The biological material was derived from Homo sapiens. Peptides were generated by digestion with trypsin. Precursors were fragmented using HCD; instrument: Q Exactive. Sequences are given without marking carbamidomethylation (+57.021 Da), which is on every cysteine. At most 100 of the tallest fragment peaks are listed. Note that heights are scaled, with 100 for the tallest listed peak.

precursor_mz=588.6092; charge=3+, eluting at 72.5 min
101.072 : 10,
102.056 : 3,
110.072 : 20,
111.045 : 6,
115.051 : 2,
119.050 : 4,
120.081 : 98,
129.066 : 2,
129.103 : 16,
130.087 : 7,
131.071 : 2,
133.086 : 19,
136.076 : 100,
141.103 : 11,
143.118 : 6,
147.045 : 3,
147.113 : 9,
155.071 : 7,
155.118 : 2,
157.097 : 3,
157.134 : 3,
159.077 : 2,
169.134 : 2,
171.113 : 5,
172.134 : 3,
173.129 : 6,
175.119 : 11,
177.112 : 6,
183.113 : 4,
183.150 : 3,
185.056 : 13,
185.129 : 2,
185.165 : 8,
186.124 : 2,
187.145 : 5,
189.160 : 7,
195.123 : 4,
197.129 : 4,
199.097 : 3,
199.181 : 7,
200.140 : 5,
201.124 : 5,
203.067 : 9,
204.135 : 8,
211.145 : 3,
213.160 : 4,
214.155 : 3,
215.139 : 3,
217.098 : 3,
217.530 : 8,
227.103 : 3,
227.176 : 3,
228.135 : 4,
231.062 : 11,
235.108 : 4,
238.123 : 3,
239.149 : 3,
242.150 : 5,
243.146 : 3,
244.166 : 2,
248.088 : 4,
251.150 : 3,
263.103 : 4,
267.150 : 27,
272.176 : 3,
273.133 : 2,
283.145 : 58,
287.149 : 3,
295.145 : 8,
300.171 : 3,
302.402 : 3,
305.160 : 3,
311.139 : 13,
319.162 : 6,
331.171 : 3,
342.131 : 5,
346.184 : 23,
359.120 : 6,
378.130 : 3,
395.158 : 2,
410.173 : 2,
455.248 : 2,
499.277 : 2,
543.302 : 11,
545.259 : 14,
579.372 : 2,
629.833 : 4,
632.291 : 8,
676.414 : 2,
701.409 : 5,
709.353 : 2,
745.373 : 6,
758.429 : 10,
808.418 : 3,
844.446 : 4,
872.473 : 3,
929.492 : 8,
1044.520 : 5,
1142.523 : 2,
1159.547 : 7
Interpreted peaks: immonium F at 120.08, immonium Y at 136.08, GL-CO internal at 143.12, GL internal at 171.11, y1 at 175.12, DD-CO internal at 203.07, DD internal at 231.06, FD-CO internal at 235.11, FD internal at 263.10, FF-CO internal at 267.15, a2 at 283.15, FF internal at 295.15, b2 at 311.14, y3 at 346.18, FDD internal at 378.13, FFD internal at 410.17, y5 at 701.41, y6 at 758.43, y7 at 872.47, y8 at 929.49, y9 at 1044.52, y10-NH3 at 1142.52, y10 at 1159.55
Potential peptides:
1. YFFFDDGNGLK(+114.04)GNR: confident
Chemical formula: C80H110N22O24; Precursor mass error: -0.3 ppm; Share of listed intensity explained: 52%; Backbone bonds with an ion: 9 of 13; Organism: Homo sapiens; Measured neutral mass: 1762.806 Da; Residues whose order the peaks leave open: Y1-F2, L10-K11, G12-N13